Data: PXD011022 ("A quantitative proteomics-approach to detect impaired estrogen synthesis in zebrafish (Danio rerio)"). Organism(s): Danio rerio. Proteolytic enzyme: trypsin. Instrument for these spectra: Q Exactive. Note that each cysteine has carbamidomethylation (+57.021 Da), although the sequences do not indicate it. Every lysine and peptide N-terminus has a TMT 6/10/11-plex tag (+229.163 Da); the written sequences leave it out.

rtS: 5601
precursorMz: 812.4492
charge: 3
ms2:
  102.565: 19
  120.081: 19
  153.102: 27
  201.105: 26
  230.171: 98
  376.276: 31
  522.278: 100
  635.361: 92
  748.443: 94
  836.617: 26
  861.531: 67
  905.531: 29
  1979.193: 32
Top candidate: YELLINAQPMQPVADFK, probability 0.90
Modifications: only the fixed ones; Formula: C107[13C]8H181N23[15N]2O30S; Calculated mass: 2434.3336 Da; Precursor error: -3.2 ppm; Explained intensity: 80%; Bonds covered: 6 of 16; Measured neutral mass: 2434.326 Da
Identified fragments: 522.278 (b2), 230.171 (whole tag), 748.443 (b4), 635.361 (b3), 861.531 (b5), 376.276 (y1), 905.531 (y6), 120.081 (Imm-F)